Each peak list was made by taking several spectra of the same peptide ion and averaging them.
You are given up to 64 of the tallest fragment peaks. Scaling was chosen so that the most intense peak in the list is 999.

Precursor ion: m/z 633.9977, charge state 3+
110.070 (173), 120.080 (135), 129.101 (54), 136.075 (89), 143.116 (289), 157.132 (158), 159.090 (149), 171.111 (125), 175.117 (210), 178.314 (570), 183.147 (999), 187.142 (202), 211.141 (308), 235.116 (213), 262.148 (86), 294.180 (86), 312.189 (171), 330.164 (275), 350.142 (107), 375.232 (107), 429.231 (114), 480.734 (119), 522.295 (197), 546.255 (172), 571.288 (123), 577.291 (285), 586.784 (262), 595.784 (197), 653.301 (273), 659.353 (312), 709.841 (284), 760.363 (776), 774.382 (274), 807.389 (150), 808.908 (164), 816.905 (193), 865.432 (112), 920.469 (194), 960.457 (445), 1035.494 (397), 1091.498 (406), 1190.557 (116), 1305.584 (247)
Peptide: VAPITLDVMWDHFLSR, almost certain
Matched intensity: 77%
Backbone bonds with an ion: 14 of 15
Taxon: Escherichia coli
Peak labels: {"110.070": "imm. H", "120.080": "imm. F", "143.116": "a2", "159.090": "imm. W", "171.111": "b2", "175.117": "y1", "183.147": "int PI-CO", "211.141": "int PI", "262.148": "y2", "294.180": "int PIT-H2O", "312.189": "int PIT", "330.164": "int TLD", "375.232": "y3", "429.231": "int TLDV", "480.734": "y7(2+)", "522.295": "y4", "546.255": "y8(2+)", "577.291": "y14(3+)", "586.784": "y9-H2O(2+)", "595.784": "y9(2+)", "653.301": "y10(2+)", "659.353": "y5", "709.841": "y11(2+)", "760.363": "y12(2+)", "774.382": "y6", "816.905": "y13(2+)", "865.432": "y14(2+)", "960.457": "y7", "1091.498": "y8", "1190.557": "y9", "1305.584": "y10"}

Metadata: Species sampled: Escherichia coli. Fragmentation mode: HCD.